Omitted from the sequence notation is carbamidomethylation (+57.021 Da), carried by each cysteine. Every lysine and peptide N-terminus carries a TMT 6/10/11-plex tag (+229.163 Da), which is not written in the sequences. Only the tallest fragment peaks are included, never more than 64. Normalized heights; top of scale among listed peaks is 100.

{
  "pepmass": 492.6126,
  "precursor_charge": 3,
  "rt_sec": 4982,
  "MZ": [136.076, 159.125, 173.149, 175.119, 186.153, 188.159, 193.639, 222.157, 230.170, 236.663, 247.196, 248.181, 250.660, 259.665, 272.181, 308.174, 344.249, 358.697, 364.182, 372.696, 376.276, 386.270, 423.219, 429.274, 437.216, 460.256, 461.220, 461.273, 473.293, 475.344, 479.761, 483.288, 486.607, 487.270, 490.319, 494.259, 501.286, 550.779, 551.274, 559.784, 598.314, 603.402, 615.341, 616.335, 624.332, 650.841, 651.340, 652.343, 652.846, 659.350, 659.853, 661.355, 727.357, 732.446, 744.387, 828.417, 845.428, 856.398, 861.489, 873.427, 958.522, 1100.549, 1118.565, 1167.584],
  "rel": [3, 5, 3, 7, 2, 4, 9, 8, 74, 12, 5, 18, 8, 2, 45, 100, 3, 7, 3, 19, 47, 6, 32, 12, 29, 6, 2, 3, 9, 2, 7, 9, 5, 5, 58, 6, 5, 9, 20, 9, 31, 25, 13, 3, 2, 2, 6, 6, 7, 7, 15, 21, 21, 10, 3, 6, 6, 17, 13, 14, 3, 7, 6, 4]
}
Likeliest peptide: RNDEELNK [99%]
Molecular formula: C56[13C]8H108N16[15N]2O21; Monoisotopic mass: 1474.8146 Da; Precursor mass error: +1.0 ppm; Intensity explained: 64%; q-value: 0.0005; Observed mass: 1474.816 Da; Specificity: one end was not made by the enzyme; Residues the ladder does not order: none
Fragment assignments:
376.276	y1
490.319	y2
603.402	y3
732.446	y4
861.489	y5
386.270	b1
193.639	b1 2+
250.660	b2 2+
615.341	b3
308.174	b3 2+
744.387	b4
372.696	b4 2+
873.427	b5
437.216	b5 2+
1100.549	b7
550.779	b7 2+
473.293	y2-NH3
479.761	y6-H2O 2+
483.288	b2-NH3
598.314	b3-NH3
727.357	b4-NH3
364.182	b4-NH3 2+
856.398	b5-NH3
845.428	a5
486.607	precursor-H2O 3+
230.170	cleaved tag

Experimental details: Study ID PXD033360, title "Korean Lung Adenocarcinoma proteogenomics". Sample source (organism): Homo sapiens. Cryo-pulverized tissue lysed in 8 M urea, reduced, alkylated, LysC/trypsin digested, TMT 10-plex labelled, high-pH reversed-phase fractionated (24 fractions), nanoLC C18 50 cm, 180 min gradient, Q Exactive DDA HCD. Protease for the digest: trypsin. Measured on Q Exactive (HCD).